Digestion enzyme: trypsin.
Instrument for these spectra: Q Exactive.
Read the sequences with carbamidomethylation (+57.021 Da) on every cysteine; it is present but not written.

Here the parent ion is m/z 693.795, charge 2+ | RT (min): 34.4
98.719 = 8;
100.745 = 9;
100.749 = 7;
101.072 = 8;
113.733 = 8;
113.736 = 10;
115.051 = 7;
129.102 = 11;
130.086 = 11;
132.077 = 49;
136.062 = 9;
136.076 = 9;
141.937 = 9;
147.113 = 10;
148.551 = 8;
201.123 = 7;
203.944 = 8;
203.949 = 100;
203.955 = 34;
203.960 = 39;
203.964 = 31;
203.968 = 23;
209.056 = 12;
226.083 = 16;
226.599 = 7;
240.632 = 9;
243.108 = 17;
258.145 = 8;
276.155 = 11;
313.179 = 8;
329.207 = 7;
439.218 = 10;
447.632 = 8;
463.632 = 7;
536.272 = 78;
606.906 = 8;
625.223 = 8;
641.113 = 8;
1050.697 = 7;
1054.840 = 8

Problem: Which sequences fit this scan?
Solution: NQDDQSYPYEK [99%]

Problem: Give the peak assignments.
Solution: 101.072 Q immonium | 129.102 y1-H2O | 130.086 y1-NH3 | 136.076 Y immonium | 147.113 y1 | 226.083 b2-NH3 | 243.108 b2 | 258.145 y2-H2O | 276.155 y2 | 439.218 y3 | 536.272 y4

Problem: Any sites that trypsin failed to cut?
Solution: None present.

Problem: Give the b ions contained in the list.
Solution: b2.

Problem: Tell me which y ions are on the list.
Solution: y1, y2, y3 and y4.